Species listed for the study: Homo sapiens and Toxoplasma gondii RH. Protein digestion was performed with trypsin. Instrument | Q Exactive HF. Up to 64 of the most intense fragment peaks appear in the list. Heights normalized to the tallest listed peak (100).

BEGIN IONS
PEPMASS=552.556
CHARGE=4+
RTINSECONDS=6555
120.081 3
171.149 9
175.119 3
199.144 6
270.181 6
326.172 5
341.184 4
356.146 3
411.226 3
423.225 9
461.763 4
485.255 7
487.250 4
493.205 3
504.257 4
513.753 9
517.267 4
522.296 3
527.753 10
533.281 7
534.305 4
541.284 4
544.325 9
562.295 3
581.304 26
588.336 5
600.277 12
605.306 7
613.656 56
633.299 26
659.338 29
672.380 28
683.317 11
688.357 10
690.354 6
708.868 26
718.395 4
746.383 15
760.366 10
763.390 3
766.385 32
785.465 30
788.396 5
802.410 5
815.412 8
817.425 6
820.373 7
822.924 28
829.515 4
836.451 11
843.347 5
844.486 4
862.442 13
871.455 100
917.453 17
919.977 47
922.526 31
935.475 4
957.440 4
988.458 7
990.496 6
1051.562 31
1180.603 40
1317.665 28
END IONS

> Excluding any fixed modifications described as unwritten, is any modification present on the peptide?
No, nothing to report.

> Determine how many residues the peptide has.
It has 19 residues.

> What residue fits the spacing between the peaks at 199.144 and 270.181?
That is a gap of 71.037, so it matches alanine (A) (residue mass 71.037).

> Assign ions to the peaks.
y1 = 175.119 | y4 = 544.325 | y5 = 672.380 | y6 = 785.465 | y7 = 922.526 | y7++ = 461.763 | y8 = 1051.562 | y9 = 1180.603 | y10 = 1317.665 | y10++ = 659.338 | y11++ = 708.868 | y12++ = 766.385 | y13++ = 822.924 | y14++ = 871.455 | y14+++ = 581.304 | y15++ = 919.977 | y15+++ = 613.656 | b2 = 199.144 | b3 = 270.181 | y14-H2O++ = 862.442 | a2 = 171.149 | internal-PLD = 326.172 | internal-PPLD = 423.225 | internal-PPLDV = 522.296

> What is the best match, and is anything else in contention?
- VVAVPPLDVHEEHLQQQLR: 0.99
Likely interfering peptide: ARFEELC(cam)M(ox)DYFR [z=3] - y3 = 485.255 | b4 = 504.257 | y4 = 600.277 | b5 = 633.299 | b6 = 746.383